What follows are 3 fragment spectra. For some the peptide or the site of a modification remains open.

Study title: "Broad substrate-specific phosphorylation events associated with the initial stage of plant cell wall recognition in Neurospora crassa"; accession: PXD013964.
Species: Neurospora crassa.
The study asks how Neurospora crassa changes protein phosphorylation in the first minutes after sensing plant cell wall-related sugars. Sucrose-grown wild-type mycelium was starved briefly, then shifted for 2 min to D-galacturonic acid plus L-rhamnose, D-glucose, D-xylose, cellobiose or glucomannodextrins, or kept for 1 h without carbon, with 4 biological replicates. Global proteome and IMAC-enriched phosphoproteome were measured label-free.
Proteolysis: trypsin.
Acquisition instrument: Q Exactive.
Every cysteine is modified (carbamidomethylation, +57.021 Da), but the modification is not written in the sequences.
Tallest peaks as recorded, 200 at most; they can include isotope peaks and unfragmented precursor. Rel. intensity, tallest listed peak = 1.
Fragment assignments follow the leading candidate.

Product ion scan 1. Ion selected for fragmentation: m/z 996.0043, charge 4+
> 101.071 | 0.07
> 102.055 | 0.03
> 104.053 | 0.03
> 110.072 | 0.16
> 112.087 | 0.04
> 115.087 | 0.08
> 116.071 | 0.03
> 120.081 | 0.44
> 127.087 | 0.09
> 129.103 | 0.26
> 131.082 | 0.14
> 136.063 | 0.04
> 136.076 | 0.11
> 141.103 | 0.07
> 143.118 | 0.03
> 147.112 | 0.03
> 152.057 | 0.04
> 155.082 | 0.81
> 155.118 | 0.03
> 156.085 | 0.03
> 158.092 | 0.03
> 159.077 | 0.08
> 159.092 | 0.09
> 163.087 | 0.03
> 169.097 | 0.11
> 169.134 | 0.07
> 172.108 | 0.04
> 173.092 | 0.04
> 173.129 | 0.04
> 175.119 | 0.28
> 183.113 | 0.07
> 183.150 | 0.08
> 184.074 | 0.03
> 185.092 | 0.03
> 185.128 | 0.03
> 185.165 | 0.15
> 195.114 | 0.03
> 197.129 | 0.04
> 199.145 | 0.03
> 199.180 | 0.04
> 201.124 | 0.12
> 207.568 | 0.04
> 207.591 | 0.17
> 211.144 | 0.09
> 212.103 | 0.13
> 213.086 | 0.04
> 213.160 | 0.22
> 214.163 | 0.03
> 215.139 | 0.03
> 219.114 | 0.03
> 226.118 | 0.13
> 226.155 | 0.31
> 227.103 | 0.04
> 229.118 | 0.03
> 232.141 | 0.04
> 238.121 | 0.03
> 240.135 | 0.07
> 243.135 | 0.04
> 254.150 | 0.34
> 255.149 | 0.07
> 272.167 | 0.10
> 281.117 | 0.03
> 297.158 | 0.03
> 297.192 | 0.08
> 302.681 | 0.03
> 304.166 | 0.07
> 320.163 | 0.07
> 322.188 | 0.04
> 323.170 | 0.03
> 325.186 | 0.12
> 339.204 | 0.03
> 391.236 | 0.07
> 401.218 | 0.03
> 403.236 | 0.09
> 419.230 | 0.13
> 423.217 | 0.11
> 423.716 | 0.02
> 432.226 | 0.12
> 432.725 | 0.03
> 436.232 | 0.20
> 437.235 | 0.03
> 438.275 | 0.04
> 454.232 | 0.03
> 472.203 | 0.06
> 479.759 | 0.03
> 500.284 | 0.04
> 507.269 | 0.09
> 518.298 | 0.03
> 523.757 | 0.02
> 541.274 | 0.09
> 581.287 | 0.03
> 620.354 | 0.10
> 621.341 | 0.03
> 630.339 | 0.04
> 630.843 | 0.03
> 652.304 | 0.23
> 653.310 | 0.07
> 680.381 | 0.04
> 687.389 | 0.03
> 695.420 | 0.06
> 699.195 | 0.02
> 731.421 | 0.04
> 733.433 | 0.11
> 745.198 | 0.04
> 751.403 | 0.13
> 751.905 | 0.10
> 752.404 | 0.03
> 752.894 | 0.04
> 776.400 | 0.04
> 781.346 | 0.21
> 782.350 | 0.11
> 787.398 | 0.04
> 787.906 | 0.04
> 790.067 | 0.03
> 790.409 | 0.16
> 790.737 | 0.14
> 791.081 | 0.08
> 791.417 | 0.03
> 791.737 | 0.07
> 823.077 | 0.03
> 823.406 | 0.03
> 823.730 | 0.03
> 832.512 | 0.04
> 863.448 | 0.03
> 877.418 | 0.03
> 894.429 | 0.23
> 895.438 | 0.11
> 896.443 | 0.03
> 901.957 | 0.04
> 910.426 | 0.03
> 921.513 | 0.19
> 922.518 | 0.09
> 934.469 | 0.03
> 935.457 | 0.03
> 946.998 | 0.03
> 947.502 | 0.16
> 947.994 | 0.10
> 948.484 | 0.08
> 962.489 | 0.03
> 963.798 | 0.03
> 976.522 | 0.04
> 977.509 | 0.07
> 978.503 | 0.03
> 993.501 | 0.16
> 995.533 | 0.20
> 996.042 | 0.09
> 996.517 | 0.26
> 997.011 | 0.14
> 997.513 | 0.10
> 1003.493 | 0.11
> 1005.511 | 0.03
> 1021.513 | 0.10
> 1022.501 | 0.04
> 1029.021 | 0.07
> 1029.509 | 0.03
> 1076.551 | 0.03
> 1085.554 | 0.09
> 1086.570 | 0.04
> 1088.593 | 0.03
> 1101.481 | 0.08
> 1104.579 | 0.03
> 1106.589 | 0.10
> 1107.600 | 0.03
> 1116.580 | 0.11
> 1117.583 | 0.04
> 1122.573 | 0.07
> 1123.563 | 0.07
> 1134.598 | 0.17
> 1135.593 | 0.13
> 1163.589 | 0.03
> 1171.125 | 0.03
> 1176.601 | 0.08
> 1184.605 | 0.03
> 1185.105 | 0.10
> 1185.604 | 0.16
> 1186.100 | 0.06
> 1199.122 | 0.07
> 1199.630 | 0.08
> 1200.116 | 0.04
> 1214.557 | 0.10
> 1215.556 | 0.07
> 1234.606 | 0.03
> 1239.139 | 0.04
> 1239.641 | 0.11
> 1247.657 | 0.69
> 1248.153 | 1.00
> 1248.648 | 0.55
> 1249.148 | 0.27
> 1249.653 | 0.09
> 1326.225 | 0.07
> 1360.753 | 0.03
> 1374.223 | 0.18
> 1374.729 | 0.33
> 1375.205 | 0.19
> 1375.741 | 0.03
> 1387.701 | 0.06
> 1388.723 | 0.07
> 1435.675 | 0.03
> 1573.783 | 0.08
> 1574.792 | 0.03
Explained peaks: 175.119 [y1 +R]; 322.188 [y2 +F]; 436.232 [y3 +N]; 652.304 [y5 +SE]; 781.346 [y6 +E]; 894.429 [y7 +L]; 993.501 [y8 +V]; 1573.783 [y14]; 787.398 [y14^2+]; 1029.021 [y18^2+]; 1085.554 [y19^2+ +L]; 1199.122 [y22^2+ +GGI]; 1247.657 [y23^2+ +P]; 1374.223 [y26^2+ +PGV]; 159.077 [b2 +SA]; 541.274 [b5 +PER]; 751.403 [b7 +PL]; 158.092 [y1-NH3]; 877.418 [y7-NH3]; 1076.551 [y19-H2O^2+]; 1239.139 [y23-NH3^2+]; 238.121 [b3-H2O]; 934.469 [b9-H3PO4]; 1021.513 [b10-H3PO4]; 1101.481 [b10-H2O]; 1134.598 [b11-H3PO4]; 1214.557 [b11-H2O]; 1003.493 [b20-H2O^2+]; 131.082 [a2]; 212.103 [int(PGG)]; 254.150 [int(PGV)]; 325.186 [int(PGGI)]; 438.275 [int(PGGIL)]; 102.055 [imm(E)]; 112.087 [imm(R-NH3)]; 120.081 [imm(F)]; 437.235 [y3 isotope]; 653.310 [y5 isotope]; 752.404 [b7 isotope]; 782.350 [y6 isotope]; 787.906 [y14^2+ isotope]; 895.438 [y7 isotope]; 896.443 [y7 2nd isotope]; 1135.593 [b11-H3PO4 isotope]; 1199.630 [y22^2+ isotope]; 1215.556 [b11-H2O isotope]; 1239.641 [y23-NH3^2+ isotope]; 1248.153 [y23^2+ isotope]; 1248.648 [y23^2+ 2nd isotope]; 1249.148 [y23^2+ 3rd isotope]; 1374.729 [y26^2+ isotope]; 1574.792 [y14 isotope]
Match: SAPERPLS(+79.97)NSIPGVPGGILTRPEPPSGLEVLESENFR isolated at M+2, probability 80% or SAPERPLSNS(+79.97)IPGVPGGILTRPEPPSGLEVLESENFR isolated at M+2, probability 10%
The site of the modification is ambiguous.
Organism: Neurospora crassa
Neutral mass: 3979.988 Da (M+2 peak)

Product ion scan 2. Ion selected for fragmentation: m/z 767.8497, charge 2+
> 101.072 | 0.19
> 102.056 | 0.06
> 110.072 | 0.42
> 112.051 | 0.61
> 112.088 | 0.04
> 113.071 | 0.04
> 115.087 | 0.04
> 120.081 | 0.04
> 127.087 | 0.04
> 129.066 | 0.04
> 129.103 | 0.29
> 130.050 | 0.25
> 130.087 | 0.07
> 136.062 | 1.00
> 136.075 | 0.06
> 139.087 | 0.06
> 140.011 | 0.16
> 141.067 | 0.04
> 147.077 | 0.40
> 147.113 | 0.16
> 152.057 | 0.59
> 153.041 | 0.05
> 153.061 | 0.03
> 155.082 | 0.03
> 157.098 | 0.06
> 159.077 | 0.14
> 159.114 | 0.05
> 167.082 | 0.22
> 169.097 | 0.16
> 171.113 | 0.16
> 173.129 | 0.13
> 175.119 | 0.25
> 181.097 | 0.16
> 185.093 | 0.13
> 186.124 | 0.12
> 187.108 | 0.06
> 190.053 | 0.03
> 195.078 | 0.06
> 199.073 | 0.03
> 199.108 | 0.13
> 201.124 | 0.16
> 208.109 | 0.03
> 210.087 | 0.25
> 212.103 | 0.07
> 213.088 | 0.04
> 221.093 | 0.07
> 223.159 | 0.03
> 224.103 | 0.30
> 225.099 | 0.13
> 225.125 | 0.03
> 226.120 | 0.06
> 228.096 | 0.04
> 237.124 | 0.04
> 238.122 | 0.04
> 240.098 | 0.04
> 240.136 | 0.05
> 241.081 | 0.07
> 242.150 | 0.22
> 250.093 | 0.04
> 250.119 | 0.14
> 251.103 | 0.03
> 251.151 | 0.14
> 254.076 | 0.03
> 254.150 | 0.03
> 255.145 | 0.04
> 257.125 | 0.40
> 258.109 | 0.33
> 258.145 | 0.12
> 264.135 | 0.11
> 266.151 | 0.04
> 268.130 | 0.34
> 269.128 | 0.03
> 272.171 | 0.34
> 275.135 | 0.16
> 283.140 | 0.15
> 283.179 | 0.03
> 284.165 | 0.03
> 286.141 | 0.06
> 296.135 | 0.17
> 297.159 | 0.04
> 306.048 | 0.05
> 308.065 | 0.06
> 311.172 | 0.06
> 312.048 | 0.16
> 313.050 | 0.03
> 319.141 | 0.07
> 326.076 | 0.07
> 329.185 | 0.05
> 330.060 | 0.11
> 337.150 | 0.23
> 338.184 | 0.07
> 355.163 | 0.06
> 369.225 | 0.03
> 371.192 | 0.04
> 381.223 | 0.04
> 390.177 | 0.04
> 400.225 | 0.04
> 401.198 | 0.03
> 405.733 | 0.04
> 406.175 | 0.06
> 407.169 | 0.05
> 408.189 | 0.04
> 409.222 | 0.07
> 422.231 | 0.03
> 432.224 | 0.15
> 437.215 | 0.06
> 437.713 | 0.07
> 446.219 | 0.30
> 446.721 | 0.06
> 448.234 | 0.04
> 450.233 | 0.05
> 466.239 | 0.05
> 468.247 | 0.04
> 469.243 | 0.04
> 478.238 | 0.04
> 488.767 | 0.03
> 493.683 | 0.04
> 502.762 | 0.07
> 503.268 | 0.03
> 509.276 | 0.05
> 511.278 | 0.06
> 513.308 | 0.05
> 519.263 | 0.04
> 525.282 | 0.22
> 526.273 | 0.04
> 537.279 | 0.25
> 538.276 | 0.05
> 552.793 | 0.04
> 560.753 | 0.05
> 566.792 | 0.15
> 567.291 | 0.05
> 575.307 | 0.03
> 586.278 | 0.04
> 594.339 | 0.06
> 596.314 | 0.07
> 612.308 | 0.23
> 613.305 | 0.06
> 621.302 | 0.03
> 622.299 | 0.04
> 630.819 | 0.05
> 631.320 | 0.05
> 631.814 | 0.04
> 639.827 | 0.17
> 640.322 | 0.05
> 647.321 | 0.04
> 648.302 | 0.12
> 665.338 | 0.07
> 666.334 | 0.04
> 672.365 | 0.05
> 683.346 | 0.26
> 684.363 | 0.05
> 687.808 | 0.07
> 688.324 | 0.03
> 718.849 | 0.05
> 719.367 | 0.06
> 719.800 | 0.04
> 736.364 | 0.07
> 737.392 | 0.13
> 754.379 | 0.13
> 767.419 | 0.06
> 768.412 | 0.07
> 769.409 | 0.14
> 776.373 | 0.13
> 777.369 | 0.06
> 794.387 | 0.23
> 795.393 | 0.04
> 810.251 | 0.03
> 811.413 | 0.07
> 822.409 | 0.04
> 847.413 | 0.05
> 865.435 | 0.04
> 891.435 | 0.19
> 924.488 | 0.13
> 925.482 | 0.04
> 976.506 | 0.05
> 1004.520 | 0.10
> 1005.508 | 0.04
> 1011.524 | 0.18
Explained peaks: 147.077 [y1 +Q]; 275.135 [y2 +Q]; 525.282 [y4 +HL]; 612.308 [y5 +S]; 683.346 [y6 +A]; 811.413 [y7 +Q]; 924.488 [y8 +L]; 1011.524 [y9 +S]; 159.077 [b2 +AS]; 326.076 [b3 +S(+79.97)]; 129.066 [y1-H2O]; 130.050 [y1-NH3]; 257.125 [y2-H2O]; 258.109 [y2-NH3]; 371.192 [y3-NH3]; 665.338 [y6-H2O]; 794.387 [y7-NH3]; 596.314 [y11-H2O^2+]; 639.827 [y12-H3PO4^2+]; 141.067 [b2-H2O]; 228.096 [b3-H3PO4]; 308.065 [b3-H2O]; 754.379 [b8-H3PO4]; 718.849 [precursor-H3PO4^2+]; 268.130 [int(PTS-H2O)]; 286.141 [int(PTS)]; 296.135 [int(ASH)]; 311.172 [int(SLQ-H2O)]; 329.185 [int(SLQ)]; 338.184 [int(SHL)]; 409.222 [int(ASHL)]; 466.239 [int(SHLQ)]; 101.072 [imm(Q)]; 110.072 [imm(H)]; 795.393 [y7-NH3 isotope]
Match: ASS(+79.97)PTSLQASHLQQ, probability 95%
Organism: Neurospora crassa
Neutral mass: 1533.685 Da

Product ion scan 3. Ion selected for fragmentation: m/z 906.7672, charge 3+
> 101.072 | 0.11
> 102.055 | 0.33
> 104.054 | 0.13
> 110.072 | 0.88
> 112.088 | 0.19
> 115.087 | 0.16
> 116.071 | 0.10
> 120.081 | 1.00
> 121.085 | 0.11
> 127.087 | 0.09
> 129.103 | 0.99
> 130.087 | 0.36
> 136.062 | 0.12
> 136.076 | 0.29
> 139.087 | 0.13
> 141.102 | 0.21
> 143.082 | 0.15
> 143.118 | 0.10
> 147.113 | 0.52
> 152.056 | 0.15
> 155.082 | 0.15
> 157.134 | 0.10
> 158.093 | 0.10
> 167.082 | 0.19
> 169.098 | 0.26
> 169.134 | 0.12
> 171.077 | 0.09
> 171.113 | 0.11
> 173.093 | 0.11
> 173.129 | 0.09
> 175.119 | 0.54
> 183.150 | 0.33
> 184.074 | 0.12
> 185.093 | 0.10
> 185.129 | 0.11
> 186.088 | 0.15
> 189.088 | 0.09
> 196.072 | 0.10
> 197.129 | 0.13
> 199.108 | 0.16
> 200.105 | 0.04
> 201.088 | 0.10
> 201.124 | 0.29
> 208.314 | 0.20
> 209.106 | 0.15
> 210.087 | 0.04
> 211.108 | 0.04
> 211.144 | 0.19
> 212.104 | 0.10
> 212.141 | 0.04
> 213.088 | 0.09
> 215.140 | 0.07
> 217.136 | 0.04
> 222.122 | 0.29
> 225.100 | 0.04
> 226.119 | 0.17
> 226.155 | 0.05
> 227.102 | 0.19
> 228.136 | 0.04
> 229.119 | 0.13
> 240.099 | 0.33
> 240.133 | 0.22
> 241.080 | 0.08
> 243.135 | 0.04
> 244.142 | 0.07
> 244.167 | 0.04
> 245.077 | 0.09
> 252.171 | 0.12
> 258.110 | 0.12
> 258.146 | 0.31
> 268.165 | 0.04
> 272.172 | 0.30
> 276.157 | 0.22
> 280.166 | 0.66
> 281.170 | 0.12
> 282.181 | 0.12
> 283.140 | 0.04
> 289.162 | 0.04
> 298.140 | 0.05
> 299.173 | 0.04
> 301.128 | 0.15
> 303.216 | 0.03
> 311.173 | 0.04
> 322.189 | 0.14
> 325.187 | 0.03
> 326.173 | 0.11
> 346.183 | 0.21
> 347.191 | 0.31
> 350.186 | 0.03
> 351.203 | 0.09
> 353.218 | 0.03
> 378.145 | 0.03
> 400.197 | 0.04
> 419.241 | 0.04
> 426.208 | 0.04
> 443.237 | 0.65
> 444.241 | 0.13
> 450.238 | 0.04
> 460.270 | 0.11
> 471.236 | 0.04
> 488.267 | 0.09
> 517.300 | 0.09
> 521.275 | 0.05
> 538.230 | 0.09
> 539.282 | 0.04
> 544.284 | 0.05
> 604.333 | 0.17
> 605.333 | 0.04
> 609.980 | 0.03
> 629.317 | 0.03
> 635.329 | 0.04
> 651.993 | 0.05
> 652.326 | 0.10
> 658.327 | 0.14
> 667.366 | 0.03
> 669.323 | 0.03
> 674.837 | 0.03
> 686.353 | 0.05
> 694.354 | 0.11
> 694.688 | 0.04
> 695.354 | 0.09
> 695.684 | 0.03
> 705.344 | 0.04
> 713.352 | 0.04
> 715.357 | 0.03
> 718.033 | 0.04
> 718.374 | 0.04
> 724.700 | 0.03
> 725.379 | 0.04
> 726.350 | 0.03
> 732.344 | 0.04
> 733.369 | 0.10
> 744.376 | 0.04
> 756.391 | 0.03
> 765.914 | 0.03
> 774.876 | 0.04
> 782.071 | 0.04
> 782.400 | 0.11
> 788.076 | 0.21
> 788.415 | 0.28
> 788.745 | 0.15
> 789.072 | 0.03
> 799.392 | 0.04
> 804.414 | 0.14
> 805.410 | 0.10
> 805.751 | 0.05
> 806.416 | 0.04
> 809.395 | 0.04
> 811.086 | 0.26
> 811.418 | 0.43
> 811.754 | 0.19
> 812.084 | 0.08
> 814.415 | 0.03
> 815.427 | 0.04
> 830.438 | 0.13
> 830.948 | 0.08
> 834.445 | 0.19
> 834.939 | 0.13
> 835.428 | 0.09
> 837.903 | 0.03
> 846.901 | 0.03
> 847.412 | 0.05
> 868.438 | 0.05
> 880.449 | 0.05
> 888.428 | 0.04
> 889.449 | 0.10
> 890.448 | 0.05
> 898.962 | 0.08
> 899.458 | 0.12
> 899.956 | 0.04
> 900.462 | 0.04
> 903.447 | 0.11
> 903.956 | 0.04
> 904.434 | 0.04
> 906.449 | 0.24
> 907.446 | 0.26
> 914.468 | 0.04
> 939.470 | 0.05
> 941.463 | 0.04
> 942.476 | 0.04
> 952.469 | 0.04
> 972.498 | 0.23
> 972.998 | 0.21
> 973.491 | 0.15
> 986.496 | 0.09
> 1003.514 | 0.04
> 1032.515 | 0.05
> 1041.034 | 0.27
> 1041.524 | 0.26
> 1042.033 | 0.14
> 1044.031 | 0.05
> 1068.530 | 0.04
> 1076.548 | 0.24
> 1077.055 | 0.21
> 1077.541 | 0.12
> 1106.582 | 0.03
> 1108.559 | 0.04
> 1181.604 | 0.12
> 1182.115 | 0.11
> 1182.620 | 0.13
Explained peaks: 147.113 [y1 +K]; 276.157 [y2 +E]; 347.191 [y3 +A]; 517.300 [y5 +GL]; 604.333 [y6 +S]; 733.369 [y7 +E]; 804.414 [y8 +A]; 941.463 [y9 +H]; 471.236 [y9^2+]; 834.445 [y16^2+]; 898.962 [y17^2+ +E]; 972.498 [y18^2+ +F]; 1041.034 [y19^2+ +H]; 1076.548 [y20^2+ +A]; 1181.604 [y22^2+ +PL]; 788.076 [y22^3+]; 189.088 [b2 +TS]; 129.103 [y1-H2O]; 130.087 [y1-NH3]; 258.146 [y2-H2O]; 715.357 [y7-H2O]; 1032.515 [y19-NH3^2+]; 171.077 [b2-H2O]; 258.110 [b3-H3PO4]; 539.282 [b6-H3PO4]; 952.469 [b9-H3PO4]; 282.181 [int(PLA)]; 322.189 [int(LAH)]; 378.145 [int(S(+79.97)PL)]; 419.241 [int(PLAH)]; 695.354 [int(PLAHFE)]; 102.055 [imm(E)]; 110.072 [imm(H)]; 112.088 [imm(R-NH3)]; 120.081 [imm(F)]; 121.085 [imm(F) isotope]; 605.333 [y6 isotope]; 788.415 [y22^3+ isotope]; 788.745 [y22^3+ 2nd isotope]; 805.410 [y8 isotope]; 806.416 [y8 2nd isotope]; 834.939 [y16^2+ isotope]; 899.458 [y17^2+ isotope]; 899.956 [y17^2+ 2nd isotope]; 900.462 [y17^2+ 3rd isotope]; 972.998 [y18^2+ isotope]; 973.491 [y18^2+ 2nd isotope]; 1077.055 [y20^2+ isotope]; 1182.115 [y22^2+ isotope]; 1182.620 [y22^2+ 2nd isotope]
Match: TSS(+79.97)PLAHFESRPLVSSHAESGLAEK isolated at M+1, probability 90% or T(+79.97)SSPLAHFESRPLVSSHAESGLAEK isolated at M+1, probability 5% or TS(+79.97)SPLAHFESRPLVSSHAESGLAEK isolated at M+1, probability 5%
The site of the modification is ambiguous.
Organism: Neurospora crassa
Neutral mass: 2717.280 Da (M+1 peak)